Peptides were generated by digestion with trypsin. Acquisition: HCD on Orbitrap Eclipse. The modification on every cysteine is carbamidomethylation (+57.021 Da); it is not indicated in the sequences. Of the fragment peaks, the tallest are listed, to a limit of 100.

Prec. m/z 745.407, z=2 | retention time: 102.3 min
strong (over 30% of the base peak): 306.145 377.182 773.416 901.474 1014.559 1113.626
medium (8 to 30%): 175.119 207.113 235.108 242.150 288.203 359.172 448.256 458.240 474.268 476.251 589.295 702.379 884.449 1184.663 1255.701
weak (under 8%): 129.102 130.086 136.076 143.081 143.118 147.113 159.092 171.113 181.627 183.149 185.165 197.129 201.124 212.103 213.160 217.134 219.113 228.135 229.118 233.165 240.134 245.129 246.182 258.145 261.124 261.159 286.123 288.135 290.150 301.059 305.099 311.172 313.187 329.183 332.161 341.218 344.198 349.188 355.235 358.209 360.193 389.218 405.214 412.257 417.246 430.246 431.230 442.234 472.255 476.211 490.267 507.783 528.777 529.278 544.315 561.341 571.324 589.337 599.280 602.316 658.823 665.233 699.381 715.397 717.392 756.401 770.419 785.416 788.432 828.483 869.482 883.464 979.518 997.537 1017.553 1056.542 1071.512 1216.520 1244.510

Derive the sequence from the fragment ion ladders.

The precursor ion (m/z 745.407, charge 2+) has a neutral mass of 1488.799 Da.

Beginning at water plus a proton (19.018), read the y ions from the C-terminus:
y1 175.119: +156.101 = R
y2 288.203: +113.084 = L/I
y3 417.246: +129.043 = E
y4 474.268: +57.022 = G
y5 589.295: +115.027 = D
y6 702.379: +113.084 = L/I
y7 773.416: +71.037 = A
y8 901.474: +128.058 = Q
y9 1014.559: +113.085 = L/I
y10 1113.626: +99.067 = V
y11 1184.663: +71.037 = A
y12 1255.701: +71.038 = A
The last y ion falls 234.11 short of MH+, which corresponds to a gap that may be A + Y, or F + S, or H + P (this step gives no order)

b-ion series, N-terminus onward, starting at 1.007 (a proton):
b2 235.108: +234.101 = a gap that may be A + Y, or F + S, or H + P (this step gives no order)
b3 306.145: +71.037 = A
b4 377.182: +71.037 = A
b5 476.251: +99.069 = V
b6 589.337: +113.086 = L/I
b7 717.392: +128.055 = Q
b8 788.432: +71.040 = A

From these steps alone: <gap 234.101>AAVLQALDGELR. L is written for L/I.

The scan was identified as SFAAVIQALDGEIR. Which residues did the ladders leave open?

Gap 234.101 -> SF (234.100)
Its calculated mass is 1488.794 Da, and the precursor gives 1488.799.

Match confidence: 0.99
What each peak is: 175.119 is y1, 288.203 is y2, 417.246 is y3, 474.268 is y4, 589.295 is y5, 702.379 is y6, 773.416 is y7, 901.474 is y8, 1014.559 is y9, 507.783 is y9++, 1113.626 is y10, 1184.663 is y11, 1255.701 is y12, 235.108 is b2, 306.145 is b3, 377.182 is b4, 476.251 is b5, 589.337 is b6, 717.392 is b7, 788.432 is b8, 883.464 is y8-H2O, 884.449 is y8-NH3, 442.234 is y8-H2O++, 997.537 is y9-NH3, 288.135 is b3-H2O, 359.172 is b4-H2O, 458.240 is b5-H2O, 571.324 is b6-H2O, 699.381 is b7-H2O, 770.419 is b8-H2O, 1056.542 is b11-NH3, 207.113 is a2, 349.188 is a4, 448.256 is a5, 561.341 is a6, 143.081 is internal-AA, 143.118 is internal-AV-CO, 171.113 is internal-AV, 185.165 is internal-VI-CO, 201.124 is internal-LD-CO, 213.160 is internal-VI, 219.113 is internal-FA, 229.118 is internal-LD, 242.150 is internal-IQ, 290.150 is internal-FAA, 313.187 is internal-IQA, 341.218 is internal-VIQ, 355.235 is internal-AAVI, 389.218 is internal-FAAV, 412.257 is internal-AVIQ